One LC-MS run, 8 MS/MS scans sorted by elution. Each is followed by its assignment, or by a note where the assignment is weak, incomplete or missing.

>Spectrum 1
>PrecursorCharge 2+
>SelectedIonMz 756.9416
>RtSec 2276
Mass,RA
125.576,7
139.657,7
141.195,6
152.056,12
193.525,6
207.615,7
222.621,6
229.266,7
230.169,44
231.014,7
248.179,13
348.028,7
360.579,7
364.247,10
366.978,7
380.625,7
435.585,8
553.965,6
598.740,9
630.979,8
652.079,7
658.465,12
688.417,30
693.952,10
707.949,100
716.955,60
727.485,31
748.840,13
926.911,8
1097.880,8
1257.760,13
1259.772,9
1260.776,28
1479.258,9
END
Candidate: (+229.16)-AK(+229.16)S(+79.97)PSQK(+229.16) - probable, 90%
Chemical formula: C55[13C]12H117N13[15N]3O20P; Precursor mass error: +0.3 ppm; Intensity explained: 41%; Protein's organism: Homo sapiens; Observed mass: 1511.869 Da
Peak assignments:
y4+: 688.417
b2+: 658.465
b3-H3PO4+: 727.485
prec-H3PO4++: 707.949
cleaved tag: 230.169

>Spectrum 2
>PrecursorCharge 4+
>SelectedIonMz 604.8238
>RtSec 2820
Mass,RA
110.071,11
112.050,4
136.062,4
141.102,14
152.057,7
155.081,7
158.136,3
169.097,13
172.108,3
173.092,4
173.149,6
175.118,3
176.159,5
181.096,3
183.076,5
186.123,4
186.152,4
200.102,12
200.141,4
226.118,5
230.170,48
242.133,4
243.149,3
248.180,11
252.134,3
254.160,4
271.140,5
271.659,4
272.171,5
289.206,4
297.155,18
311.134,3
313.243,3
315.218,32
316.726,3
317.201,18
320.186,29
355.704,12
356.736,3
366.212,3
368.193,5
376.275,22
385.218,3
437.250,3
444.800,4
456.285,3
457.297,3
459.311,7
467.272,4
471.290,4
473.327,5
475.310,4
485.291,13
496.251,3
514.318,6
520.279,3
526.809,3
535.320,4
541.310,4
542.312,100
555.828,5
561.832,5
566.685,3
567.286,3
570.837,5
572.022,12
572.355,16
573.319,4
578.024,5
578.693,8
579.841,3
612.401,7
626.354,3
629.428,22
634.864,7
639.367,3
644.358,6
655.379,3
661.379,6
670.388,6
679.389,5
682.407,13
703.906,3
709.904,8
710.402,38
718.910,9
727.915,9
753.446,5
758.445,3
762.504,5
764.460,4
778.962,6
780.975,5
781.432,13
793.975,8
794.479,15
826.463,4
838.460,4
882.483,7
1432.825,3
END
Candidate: (+229.16)-SPAGPAATPAQAQAAST(+79.97)PRK(+229.16) - probable, 95%
Chemical formula: C95[13C]8H173N28[15N]2O34P; Precursor mass error: -0.7 ppm; Intensity explained: 52%; Protein's organism: Homo sapiens; Observed mass: 2415.266 Da
Peak assignments:
y1+: 376.275
y3+: 629.428
y3++: 315.218
y7++: 520.279
b1+: 317.201
b3+: 485.291
b4+: 542.312
b5+: 639.367
b6+: 710.402
b7+: 781.432
b8+: 882.483
y3-NH3+: 612.401
y4-H3PO4++: 356.736
y7-H3PO4++: 471.290
y8-H3PO4++: 535.320
y9-H3PO4++: 570.837
y10-H3PO4++: 634.864
y11-H3PO4++: 670.388
y12-H3PO4++: 718.910
a1+: 289.206
a3+: 457.297
a4+: 514.318
a6+: 682.407
a7+: 753.446
int. PAG: 226.118
int. AQA: 271.140
int. PAQ: 297.155
int. PAQA: 368.193
int. PAQAQ: 496.251
int. PAQAQA: 567.286
cleaved tag: 230.170

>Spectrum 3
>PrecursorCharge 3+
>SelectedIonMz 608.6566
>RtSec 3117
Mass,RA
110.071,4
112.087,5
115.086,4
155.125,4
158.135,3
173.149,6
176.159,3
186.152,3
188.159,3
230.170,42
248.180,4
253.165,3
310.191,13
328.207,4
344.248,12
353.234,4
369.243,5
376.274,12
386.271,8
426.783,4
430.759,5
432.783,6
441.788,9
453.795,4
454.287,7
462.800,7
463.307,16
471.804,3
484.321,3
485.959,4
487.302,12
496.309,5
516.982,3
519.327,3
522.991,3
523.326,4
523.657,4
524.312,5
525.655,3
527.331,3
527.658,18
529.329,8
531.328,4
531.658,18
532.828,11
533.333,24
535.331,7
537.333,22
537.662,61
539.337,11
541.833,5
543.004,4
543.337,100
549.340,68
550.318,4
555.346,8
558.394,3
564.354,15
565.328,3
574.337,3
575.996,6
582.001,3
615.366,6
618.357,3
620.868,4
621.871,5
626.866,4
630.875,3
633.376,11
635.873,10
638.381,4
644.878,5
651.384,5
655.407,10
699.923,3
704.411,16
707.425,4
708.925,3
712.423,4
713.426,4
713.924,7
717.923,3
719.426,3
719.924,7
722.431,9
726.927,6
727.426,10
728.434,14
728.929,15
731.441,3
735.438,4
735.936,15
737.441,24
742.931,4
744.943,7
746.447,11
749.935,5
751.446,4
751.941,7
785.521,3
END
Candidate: (+229.16)-RLSS(+79.97)LRAS(+79.97)TSK(+229.16) - uncertain, 45%; alternatively (+229.16)-RLSS(+79.97)LRAST(+79.97)SK(+229.16) - outside chance, 20%; alternatively (+229.16)-RLS(+79.97)SLRAS(+79.97)TSK(+229.16) - outside chance, 15%; alternatively (+229.16)-RLS(+79.97)SLRAST(+79.97)SK(+229.16) - outside chance, 5%
Protein's organism: Homo sapiens; Observed mass: 1822.948 Da
Peak assignments, taking the likeliest candidate:
y1+: 376.274
y2+: 463.307
y3+: 564.354
b1+: 386.271
y4-H3PO4+: 633.376
y5-H3PO4+: 704.411
y6-H3PO4++: 430.759
y7-H3PO4++: 487.302
b4-H3PO4+: 655.407
b4-H3PO4++: 328.207
b6-H3PO4++: 462.800
a3+: 558.394
prec-H3PO4+++: 575.996
Imm-R-NH3: 112.087
cleaved tag: 230.170

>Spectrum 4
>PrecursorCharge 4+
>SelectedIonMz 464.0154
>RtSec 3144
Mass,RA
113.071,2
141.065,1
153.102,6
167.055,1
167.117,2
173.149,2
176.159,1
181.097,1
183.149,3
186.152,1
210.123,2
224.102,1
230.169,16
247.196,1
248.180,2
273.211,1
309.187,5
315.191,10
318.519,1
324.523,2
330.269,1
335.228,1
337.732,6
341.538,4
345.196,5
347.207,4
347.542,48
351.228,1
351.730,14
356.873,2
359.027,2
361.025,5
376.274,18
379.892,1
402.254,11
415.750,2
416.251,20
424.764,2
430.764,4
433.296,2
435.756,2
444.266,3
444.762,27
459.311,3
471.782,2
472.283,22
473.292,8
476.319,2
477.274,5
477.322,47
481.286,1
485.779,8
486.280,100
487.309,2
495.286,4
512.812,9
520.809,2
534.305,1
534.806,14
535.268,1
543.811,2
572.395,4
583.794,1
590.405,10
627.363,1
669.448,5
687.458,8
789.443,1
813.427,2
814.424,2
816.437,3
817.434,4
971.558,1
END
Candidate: (+229.16)-DK(+229.16)EGT(+79.97)PPLTK(+229.16) - secure, 99%
Chemical formula: C71[13C]12H141N15[15N]3O26P; Precursor mass error: +0.5 ppm; Intensity explained: 58%; Protein's organism: Homo sapiens; Observed mass: 1852.032 Da
Peak assignments:
y1+: 376.274
y2+: 477.322
y3+: 590.405
y4+: 687.458
b1+: 345.196
b2++: 351.730
b3++: 416.251
b4++: 444.762
b5++: 535.268
b6++: 583.794
y2-H2O+: 459.311
y3-H2O+: 572.395
y4-H2O+: 669.448
y4-H2O++: 335.228
b4-H2O++: 435.756
b5-H3PO4+: 971.558
b5-H3PO4++: 486.280
b6-H3PO4++: 534.806
int. K(+229.16)E: 487.309
cleaved tag: 230.169

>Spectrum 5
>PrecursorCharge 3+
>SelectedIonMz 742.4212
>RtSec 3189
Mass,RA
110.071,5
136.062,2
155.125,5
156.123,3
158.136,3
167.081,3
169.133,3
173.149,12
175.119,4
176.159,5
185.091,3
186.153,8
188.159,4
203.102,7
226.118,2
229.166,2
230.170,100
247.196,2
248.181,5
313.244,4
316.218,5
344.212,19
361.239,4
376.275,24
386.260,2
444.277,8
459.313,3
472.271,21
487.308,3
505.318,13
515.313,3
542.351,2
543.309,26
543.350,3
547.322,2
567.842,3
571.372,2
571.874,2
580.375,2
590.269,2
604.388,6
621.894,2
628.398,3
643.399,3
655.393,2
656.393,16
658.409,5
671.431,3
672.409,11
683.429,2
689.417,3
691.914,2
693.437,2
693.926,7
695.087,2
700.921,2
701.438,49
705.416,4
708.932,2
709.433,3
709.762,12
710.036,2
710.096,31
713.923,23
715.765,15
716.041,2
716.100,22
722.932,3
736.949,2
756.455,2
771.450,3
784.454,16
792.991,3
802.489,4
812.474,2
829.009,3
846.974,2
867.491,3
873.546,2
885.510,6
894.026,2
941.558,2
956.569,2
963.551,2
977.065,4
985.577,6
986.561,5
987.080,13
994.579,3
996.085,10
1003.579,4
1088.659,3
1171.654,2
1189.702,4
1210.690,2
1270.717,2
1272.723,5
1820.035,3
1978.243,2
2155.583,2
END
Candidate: (+229.16)-NQALQTTK(+229.16)T(+79.97)PVEK(+229.16) - uncertain, 55%; alternatively (+229.16)-NQALQTT(+79.97)K(+229.16)TPVEK(+229.16) - uncertain, 40%
Protein's organism: Homo sapiens; Observed mass: 2224.242 Da
Peak assignments, taking the likeliest candidate:
y1+: 376.275
y2+: 505.318
y3+: 604.388
y4+: 701.438
b1+: 344.212
b2+: 472.271
b3+: 543.309
b4+: 656.393
b5+: 784.454
b6+: 885.510
b8++: 672.409
y2-H2O+: 487.308
y4-H2O+: 683.429
y6-H3PO4++: 571.372
y7-H3PO4++: 621.894
y10-H3PO4++: 792.991
b6-H2O+: 867.491
b9-H3PO4++: 713.923
a1+: 316.218
a2+: 444.277
a3+: 515.313
a4+: 628.398
a5+: 756.455
prec-H3PO4+++: 709.762
cleaved tag: 230.170
y6-H3PO4++ M+1: 571.874

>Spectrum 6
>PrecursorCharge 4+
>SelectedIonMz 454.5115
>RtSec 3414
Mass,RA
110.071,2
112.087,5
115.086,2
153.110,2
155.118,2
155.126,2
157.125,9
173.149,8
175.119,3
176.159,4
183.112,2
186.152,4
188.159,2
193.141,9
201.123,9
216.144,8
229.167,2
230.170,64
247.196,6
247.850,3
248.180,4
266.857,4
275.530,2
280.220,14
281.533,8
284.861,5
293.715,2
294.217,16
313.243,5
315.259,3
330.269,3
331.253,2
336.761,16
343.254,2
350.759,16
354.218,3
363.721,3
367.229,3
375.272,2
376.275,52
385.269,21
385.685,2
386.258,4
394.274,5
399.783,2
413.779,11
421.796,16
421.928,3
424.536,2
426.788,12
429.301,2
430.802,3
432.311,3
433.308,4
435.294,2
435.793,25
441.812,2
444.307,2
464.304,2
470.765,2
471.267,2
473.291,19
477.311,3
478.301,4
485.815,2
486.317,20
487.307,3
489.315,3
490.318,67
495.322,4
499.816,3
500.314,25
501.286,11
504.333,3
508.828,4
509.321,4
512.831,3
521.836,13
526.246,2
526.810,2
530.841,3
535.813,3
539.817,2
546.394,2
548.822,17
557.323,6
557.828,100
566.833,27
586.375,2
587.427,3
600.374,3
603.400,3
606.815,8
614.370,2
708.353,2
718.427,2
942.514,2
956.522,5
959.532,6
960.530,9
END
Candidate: (+229.16)-K(+229.16)IS(+79.97)TEDINK(+229.16) - uncertain, 55%; alternatively (+229.16)-K(+229.16)IST(+79.97)EDINK(+229.16) - uncertain, 45%
Protein's organism: Homo sapiens; Observed mass: 1814.017 Da
Peak assignments, taking the likeliest candidate:
y1+: 376.275
y2+: 490.318
y3+: 603.400
y4+: 718.427
b1+: 587.427
b1++: 294.217
b2++: 350.759
b6++: 606.815
y2-NH3+: 473.291
y3-NH3+: 586.375
b3-H3PO4++: 385.269
b4-H3PO4++: 435.793
b5-H3PO4++: 500.314
b6-H3PO4++: 557.828
b7-H3PO4++: 614.370
cleaved tag: 230.170

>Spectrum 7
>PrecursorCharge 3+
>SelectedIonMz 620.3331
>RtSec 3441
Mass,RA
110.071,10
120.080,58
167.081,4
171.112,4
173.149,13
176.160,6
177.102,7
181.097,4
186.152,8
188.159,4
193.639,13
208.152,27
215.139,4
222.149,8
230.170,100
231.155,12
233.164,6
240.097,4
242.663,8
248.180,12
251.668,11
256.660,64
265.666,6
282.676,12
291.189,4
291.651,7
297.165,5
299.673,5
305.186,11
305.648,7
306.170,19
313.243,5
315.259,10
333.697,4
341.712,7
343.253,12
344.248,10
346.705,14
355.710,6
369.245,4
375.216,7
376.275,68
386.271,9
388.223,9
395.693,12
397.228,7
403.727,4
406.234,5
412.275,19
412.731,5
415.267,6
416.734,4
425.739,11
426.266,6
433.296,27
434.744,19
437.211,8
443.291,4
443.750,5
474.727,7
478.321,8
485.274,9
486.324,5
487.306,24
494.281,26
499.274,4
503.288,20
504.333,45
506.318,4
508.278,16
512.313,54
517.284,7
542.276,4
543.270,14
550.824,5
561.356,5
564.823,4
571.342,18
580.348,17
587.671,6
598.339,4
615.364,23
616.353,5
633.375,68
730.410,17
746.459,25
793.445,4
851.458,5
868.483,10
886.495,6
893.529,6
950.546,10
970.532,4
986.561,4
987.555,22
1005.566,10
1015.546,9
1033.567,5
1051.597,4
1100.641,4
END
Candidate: (+229.16)-RGS(+79.97)PTTGFIEQK(+229.16) - secure, 99%
Chemical formula: C73[13C]8H134N19[15N]2O26P; Precursor mass error: +1.0 ppm; Intensity explained: 54%; Protein's organism: Homo sapiens; Observed mass: 1857.977 Da
Peak assignments:
y1+: 376.275
y2+: 504.333
y3+: 633.375
y4+: 746.459
y5+: 893.529
y6+: 950.546
y7+: 1051.597
b1+: 386.271
b1++: 193.639
b2+: 443.291
b2++: 222.149
b3++: 305.648
y2-H2O+: 486.324
y2-NH3+: 487.306
y3-H2O+: 615.364
y3-NH3+: 616.353
b2-NH3+: 426.266
b3-H3PO4+: 512.313
b3-H3PO4++: 256.660
b4-H3PO4++: 305.186
b5-H3PO4++: 355.710
b5-H2O++: 395.693
b6-H3PO4++: 406.234
b7-H3PO4+: 868.483
b7-H3PO4++: 434.744
b7-H2O++: 474.727
b8-H3PO4+: 1015.546
b8-H3PO4++: 508.278
b9-H3PO4++: 564.823
prec-H3PO4+++: 587.671
Imm-F: 120.080
cleaved tag: 230.170

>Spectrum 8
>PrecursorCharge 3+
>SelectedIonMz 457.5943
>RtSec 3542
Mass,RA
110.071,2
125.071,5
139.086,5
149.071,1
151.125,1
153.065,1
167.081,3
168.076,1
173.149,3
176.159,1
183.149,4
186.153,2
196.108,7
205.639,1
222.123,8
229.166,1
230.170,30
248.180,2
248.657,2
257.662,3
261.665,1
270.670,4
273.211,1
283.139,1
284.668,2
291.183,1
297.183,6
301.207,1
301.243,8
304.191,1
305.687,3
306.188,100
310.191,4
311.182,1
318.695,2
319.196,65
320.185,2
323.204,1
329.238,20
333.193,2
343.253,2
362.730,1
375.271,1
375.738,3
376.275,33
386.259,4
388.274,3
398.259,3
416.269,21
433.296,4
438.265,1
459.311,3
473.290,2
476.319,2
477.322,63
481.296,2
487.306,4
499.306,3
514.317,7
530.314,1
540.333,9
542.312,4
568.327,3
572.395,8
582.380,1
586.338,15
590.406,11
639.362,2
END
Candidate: (+229.16)-VSTS(+79.97)PLTK(+229.16) - probable, 85%; alternatively (+229.16)-VST(+79.97)SPLTK(+229.16) - outside chance, 15%
Chemical formula: C52[13C]8H106N11[15N]2O20P; Precursor mass error: -1.0 ppm; Intensity explained: 42%; Protein's organism: Homo sapiens; Observed mass: 1369.761 Da
Peak assignments, taking the likeliest candidate:
y1+: 376.275
y2+: 477.322
y3+: 590.406
b1+: 329.238
b2+: 416.269
y2-H2O+: 459.311
y3-H2O+: 572.395
b2-H2O+: 398.259
b3-H2O+: 499.306
b4-H3PO4+: 586.338
a1+: 301.243
a2+: 388.274
cleaved tag: 230.170

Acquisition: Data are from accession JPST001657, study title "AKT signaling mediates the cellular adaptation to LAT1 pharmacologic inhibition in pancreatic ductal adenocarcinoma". The specimen is from Homo sapiens. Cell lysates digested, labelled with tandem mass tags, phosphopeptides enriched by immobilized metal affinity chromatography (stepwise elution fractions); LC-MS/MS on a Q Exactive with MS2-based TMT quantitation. Digest: trypsin. Acquired on Q Exactive.